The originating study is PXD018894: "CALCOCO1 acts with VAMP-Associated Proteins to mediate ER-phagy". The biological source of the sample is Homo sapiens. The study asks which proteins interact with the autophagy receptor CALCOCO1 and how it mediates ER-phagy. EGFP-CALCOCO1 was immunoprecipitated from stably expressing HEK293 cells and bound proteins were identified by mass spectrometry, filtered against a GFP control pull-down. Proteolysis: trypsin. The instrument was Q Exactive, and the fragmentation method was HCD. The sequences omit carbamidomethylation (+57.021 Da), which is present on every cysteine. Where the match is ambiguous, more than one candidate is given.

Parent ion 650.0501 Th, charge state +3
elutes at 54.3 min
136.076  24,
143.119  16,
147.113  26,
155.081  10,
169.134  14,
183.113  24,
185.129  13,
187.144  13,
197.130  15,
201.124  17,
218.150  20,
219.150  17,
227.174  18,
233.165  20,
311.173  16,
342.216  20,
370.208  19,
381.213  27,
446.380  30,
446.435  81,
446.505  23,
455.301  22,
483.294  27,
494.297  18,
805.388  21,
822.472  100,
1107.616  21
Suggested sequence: IAGAGLLFVGGGIGGTILYAK (0.90)
Formula: C92H150N22O24
Monoisotopic mass: 1947.1193 Da
Mass error: +4.7 ppm
Intensity explained: 52%
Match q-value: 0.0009
Protein's organism: Homo sapiens
Neutral mass: 1947.128 Da
Annotation: y8 822.472, y3 381.213, b6 483.294, y1 147.113, imm Y 136.076, a6 455.301, y2 218.150, a5 342.216, b5 370.208, int. LL 227.174, y4 494.297, y2-NH3 201.124, b2 185.129